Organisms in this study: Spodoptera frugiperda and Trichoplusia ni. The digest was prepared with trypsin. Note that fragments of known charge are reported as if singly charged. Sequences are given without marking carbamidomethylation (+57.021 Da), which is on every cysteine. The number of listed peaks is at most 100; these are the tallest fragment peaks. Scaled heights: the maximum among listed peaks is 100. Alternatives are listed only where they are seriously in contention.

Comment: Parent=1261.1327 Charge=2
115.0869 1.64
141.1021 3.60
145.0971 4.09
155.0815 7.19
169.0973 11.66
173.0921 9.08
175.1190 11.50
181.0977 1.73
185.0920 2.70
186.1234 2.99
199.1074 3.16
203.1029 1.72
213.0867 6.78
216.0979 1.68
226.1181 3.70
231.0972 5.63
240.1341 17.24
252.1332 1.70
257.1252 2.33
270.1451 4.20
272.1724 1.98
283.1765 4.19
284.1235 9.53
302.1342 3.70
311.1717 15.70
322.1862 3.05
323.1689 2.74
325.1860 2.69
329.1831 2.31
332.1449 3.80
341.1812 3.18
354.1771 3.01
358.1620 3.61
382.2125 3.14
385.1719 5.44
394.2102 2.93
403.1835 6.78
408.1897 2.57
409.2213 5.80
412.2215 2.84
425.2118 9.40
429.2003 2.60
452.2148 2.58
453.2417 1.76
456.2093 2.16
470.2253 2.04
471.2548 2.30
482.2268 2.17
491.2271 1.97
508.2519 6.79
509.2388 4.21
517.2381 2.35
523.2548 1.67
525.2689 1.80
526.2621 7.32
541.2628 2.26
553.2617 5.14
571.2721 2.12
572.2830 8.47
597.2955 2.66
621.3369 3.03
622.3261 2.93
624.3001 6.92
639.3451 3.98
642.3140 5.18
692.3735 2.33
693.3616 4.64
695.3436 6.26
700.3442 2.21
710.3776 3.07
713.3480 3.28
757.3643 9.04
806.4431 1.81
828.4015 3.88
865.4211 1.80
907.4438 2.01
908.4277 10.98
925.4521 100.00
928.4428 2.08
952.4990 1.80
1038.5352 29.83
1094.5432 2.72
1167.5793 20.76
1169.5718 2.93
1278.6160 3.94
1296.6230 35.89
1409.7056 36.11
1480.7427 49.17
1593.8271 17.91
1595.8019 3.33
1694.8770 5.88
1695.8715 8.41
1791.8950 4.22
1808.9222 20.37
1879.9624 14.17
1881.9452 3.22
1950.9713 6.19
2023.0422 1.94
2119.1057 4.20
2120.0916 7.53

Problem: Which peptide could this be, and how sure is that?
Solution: ATETPAAANTLALEELPAGQYSFR [high]

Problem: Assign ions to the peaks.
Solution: 175.1190 -> y1, 322.1862 -> y2, 409.2213 -> y3, 572.2830 -> y4, 700.3442 -> y5, 757.3643 -> y6, 828.4015 -> y7, 925.4521 -> y8, 1038.5352 -> y9, 1167.5793 -> y10, 1296.6230 -> y11, 1409.7056 -> y12, 1480.7427 -> y13, 1593.8271 -> y14, 1694.8770 -> y15, 1808.9222 -> y16, 1879.9624 -> y17, 173.0921 -> b2, 302.1342 -> b3, 403.1835 -> b4, 571.2721 -> b6, 642.3140 -> b7, 713.3480 -> b8, 928.4428 -> b10, 907.4438 -> y8-H2O, 908.4277 -> y8-NH3, 1278.6160 -> y11-H2O, 1791.8950 -> y16-NH3, 155.0815 -> b2-H2O, 284.1235 -> b3-H2O, 385.1719 -> b4-H2O, 482.2268 -> b5-H2O, 553.2617 -> b6-H2O, 624.3001 -> b7-H2O, 695.3436 -> b8-H2O, 1094.5432 -> b12-H2O, 145.0971 -> a2, 141.1021 -> PA-CO internal, 169.0973 -> PA internal, 181.0977 -> TP-H2O internal, 199.1074 -> TP internal, 203.1029 -> TE-CO internal, 213.0867 -> TE-H2O internal, 216.0979 -> NT internal, 226.1181 -> PAG internal, 231.0972 -> TE internal, 240.1341 -> PAA internal, 252.1332 -> TPA-H2O internal, 257.1252 -> AAN internal, 270.1451 -> TPA internal, 311.1717 -> PAAA internal, 329.1831 -> NTL internal, 332.1449 -> TET internal, 341.1812 -> TPAA internal, 354.1771 -> PAGQ internal, 425.2118 -> PAAAN internal, 429.2003 -> TETP internal, 517.2381 -> PAGQY internal, 526.2621 -> PAAANT internal, 1695.8715 -> y15 iso1

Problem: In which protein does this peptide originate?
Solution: Kalirin isoform X1 (LOC118282267, A0A9R0ETS4, Spodoptera frugiperda), residues 2469 to 2492 (shared; other genes: 1).

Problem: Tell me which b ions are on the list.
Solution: b2, b3, b4, b6, b7, b8 and b10.

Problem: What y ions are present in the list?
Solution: y1, y2, y3, y4, y5, y6, y7, y8, y9, y10, y11, y12, y13, y14, y15, y16 and y17.